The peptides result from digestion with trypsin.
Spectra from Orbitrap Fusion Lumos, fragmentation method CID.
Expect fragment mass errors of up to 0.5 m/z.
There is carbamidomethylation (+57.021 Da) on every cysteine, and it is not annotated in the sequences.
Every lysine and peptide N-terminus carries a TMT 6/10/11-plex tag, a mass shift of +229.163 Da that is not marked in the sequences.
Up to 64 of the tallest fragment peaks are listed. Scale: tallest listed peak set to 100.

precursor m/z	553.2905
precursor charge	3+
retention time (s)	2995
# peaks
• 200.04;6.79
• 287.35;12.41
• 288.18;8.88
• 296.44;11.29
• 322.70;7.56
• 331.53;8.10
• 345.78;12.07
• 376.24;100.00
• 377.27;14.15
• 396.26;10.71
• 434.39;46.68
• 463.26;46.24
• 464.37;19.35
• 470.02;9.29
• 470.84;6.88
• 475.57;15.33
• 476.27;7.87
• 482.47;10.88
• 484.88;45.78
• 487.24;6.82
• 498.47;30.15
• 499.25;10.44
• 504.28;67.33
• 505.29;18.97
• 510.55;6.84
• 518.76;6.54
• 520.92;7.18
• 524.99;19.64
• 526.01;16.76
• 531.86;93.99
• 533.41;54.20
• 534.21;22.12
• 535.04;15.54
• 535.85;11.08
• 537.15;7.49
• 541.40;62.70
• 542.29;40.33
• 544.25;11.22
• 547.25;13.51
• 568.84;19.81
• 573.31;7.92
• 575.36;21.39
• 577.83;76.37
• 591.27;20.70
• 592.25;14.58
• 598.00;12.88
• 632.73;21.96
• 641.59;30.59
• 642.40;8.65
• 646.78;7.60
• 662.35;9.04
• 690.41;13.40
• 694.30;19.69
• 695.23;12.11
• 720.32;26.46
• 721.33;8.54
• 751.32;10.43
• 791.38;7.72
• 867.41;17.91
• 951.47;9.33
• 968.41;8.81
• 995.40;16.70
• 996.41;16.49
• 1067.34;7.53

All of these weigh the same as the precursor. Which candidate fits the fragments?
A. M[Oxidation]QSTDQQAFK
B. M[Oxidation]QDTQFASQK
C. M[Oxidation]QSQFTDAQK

Selected: C, M[Oxidation]QSQFTDAQK.

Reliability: firm
Fragment assignments:
345.78,y4²⁺
376.24,y1
396.26,y5²⁺
434.39,b5²⁺
470.02,y6²⁺
484.88,b6²⁺
504.28,y2
533.41,b7-H2O²⁺
547.25,precursor-H2O³⁺
575.36,y3
641.59,y9²⁺ or b9²⁺
690.41,y4
720.32,b4
721.33,b4 isotope
791.38,y5
867.41,b5
951.47,b6-NH3
968.41,b6